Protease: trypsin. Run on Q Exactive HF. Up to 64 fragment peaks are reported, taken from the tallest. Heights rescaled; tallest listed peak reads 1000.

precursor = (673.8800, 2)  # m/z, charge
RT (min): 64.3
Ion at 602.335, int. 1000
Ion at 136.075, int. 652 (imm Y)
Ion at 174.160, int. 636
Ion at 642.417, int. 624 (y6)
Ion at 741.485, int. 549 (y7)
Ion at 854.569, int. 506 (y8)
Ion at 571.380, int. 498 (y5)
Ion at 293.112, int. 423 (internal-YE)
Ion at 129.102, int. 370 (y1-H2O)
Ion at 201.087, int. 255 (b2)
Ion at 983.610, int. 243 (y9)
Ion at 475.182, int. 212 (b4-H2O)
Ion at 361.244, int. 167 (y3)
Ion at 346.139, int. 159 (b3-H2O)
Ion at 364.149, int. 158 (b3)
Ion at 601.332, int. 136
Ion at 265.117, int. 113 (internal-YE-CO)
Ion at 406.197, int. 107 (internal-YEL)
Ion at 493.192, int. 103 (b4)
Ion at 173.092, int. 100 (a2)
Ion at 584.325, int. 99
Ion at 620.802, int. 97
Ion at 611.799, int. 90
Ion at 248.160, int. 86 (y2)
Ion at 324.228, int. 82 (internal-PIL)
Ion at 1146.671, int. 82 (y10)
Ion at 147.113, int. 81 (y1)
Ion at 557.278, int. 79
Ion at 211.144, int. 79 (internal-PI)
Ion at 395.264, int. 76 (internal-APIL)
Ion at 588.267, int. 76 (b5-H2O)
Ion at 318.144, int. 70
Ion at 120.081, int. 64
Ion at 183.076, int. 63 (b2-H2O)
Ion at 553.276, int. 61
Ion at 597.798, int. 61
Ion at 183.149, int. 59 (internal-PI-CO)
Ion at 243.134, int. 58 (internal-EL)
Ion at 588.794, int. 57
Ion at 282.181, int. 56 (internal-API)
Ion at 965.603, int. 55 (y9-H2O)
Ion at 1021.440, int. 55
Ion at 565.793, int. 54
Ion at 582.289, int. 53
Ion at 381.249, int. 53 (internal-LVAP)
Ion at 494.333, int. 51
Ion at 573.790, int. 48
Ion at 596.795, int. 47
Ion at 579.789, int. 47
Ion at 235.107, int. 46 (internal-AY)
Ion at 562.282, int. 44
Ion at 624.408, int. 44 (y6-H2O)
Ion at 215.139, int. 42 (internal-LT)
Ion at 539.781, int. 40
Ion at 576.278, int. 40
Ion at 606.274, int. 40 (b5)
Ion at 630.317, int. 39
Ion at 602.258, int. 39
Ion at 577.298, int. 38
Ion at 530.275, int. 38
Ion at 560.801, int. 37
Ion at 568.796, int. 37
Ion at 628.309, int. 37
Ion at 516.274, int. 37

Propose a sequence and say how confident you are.
EAYELVAPILTK
Confidence: 0.99